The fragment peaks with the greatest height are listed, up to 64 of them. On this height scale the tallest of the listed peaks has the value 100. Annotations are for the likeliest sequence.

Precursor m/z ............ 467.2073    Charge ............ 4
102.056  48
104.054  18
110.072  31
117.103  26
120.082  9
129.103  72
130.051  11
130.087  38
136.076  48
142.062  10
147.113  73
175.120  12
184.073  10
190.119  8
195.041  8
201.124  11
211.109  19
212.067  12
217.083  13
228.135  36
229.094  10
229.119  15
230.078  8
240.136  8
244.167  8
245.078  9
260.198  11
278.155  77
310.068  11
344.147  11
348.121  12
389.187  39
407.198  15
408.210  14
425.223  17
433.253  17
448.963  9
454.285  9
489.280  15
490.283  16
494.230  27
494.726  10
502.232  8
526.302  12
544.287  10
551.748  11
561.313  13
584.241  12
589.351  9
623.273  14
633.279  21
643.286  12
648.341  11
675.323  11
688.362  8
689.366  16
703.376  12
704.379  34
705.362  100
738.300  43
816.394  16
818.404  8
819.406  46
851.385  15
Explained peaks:
imm(E) 102.06
imm(M) 104.05
imm(H) 110.07
y1-18 129.10
y1-17 130.09
imm(Y) 136.08
y1 147.11
b2-17 212.07
b2 229.09
y2 278.16
SEM internal 348.12
y3-18 389.19
y3 407.20
y4 494.23
y8^2 494.73
y9^2 551.75
y5 623.27
y10^2 633.28
y6 738.30
y7 851.39
Likeliest peptide: NNDEKYNHIDESEMK 0.99
Mods: none; Chemical formula: C76H116N22O31S; Calculated mass: 1864.7898 Da; Precursor mass error: +5.5 ppm; Bonds covered: 11 of 14; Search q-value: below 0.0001; Order not shown by the fragments: D3-K5

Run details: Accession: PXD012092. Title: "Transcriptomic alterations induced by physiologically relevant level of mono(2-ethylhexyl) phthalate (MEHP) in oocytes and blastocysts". Sample species: Bos taurus. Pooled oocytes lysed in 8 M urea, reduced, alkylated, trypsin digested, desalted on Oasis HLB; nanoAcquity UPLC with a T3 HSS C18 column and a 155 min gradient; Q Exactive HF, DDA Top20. Conditions of this sample: material: in vitro matured oocytes (pool of 200). Proteolytic enzyme: trypsin.